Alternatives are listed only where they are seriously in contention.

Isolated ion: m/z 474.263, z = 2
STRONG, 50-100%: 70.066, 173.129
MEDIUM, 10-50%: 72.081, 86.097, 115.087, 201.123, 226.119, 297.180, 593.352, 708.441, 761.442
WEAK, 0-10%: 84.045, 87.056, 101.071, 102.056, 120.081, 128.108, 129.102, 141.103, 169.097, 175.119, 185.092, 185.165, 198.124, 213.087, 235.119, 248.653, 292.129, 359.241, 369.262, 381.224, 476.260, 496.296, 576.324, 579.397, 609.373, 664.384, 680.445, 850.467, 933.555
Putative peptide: no confident match

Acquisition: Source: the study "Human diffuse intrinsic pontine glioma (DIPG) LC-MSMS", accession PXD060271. The sample derives from Homo sapiens. Experimental condition: material: cells; extract: anti-Flag immunoprecipitation. Enzymatic digestion was performed using trypsin. Mass spectrometer Q Exactive HF, fragmentation HCD.